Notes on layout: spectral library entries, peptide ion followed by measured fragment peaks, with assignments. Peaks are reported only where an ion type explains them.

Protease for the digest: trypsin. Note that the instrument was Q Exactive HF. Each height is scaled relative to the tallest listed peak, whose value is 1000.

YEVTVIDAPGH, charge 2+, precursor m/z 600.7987
m/z: 127.09; h: 34; id: PG-CO internal
m/z: 136.08; h: 995; id: imm(Y)
m/z: 141.10; h: 53; id: AP-CO internal
m/z: 155.08; h: 52; id: PG internal
m/z: 156.08; h: 620; id: y1
m/z: 169.10; h: 73; id: AP internal
m/z: 173.13; h: 160; id: VT-CO internal
m/z: 183.11; h: 135; id: VT-H2O internal
m/z: 185.16; h: 70; id: VI-CO internal
m/z: 201.12; h: 234; id: VT internal
m/z: 211.11; h: 31; id: EV-H2O internal
m/z: 213.10; h: 149; id: y2
m/z: 213.16; h: 27; id: VI internal
m/z: 226.12; h: 48; id: APG internal
m/z: 229.12; h: 87; id: EV internal
m/z: 265.12; h: 700; id: a2
m/z: 292.14; h: 49; id: y3-H2O
m/z: 293.11; h: 602; id: b2
m/z: 300.16; h: 40; id: IDA internal
m/z: 310.15; h: 1000; id: y3
m/z: 381.19; h: 176; id: y4
m/z: 392.18; h: 70; id: b3
m/z: 475.22; h: 96; id: b4-H2O
m/z: 496.22; h: 113; id: y5
m/z: 609.30; h: 141; id: y6
m/z: 708.37; h: 35; id: y7
m/z: 809.42; h: 53; id: y8
Reliability: 99%

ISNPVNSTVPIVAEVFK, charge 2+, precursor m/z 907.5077
m/z: 120.08; h: 223; id: imm(F)
m/z: 129.10; h: 241; id: y1-H2O
m/z: 173.13; h: 143; id: a2
m/z: 294.18; h: 261; id: y2
m/z: 310.21; h: 321; id: VPI internal
m/z: 311.17; h: 639; id: NPV internal
m/z: 381.25; h: 166; id: PIVA internal
m/z: 393.25; h: 170; id: y3
m/z: 398.20; h: 162; id: SNPV internal
m/z: 510.29; h: 554; id: PIVAE internal
m/z: 522.29; h: 179; id: y4
m/z: 593.33; h: 309; id: y5
m/z: 598.32; h: 124; id: PVNSTV internal
m/z: 609.36; h: 394; id: PIVAEV internal
m/z: 692.39; h: 222; id: y6
m/z: 902.53; h: 1000; id: y8
m/z: 1303.72; h: 304; id: y12
Reliability: 99%

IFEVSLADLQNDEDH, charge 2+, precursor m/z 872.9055
m/z: 120.08; h: 884; id: imm(F)
m/z: 156.08; h: 486; id: y1
m/z: 233.16; h: 939; id: a2
m/z: 261.16; h: 1000; id: b2
m/z: 271.10; h: 212; id: y2
m/z: 382.14; h: 120; id: y3-H2O
m/z: 390.20; h: 609; id: b3
m/z: 515.17; h: 157; id: y4
m/z: 629.22; h: 247; id: y5
m/z: 740.25; h: 121; id: y6-NH3
m/z: 870.36; h: 195; id: y7
m/z: 1056.43; h: 169; id: y9
Reliability: 99%